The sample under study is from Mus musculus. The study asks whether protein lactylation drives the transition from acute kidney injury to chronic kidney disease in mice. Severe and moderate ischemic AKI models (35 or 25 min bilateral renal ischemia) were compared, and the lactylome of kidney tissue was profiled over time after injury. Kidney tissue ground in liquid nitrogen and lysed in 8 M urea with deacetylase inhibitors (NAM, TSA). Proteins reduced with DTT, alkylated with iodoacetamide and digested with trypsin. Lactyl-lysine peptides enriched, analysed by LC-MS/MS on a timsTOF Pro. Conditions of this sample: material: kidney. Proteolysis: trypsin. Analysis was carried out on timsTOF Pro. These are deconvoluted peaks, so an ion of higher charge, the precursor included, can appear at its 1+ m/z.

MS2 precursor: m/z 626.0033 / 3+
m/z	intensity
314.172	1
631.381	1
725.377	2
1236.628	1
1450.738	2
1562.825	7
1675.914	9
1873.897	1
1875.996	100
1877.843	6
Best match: AELIK[hydroxyisobutyryl]THHNDTELIR
Match probability: 0.35
Measured neutral mass: 1874.988 Da
Fragment assignments:
314.172	1	b3
631.381	1	y5
725.377	2	y11^2
1236.628	1	?
1450.738	2	?
1562.825	7	y12
1675.914	9	y13
1873.897	1	?
1875.996	100	prec
1877.843	6	?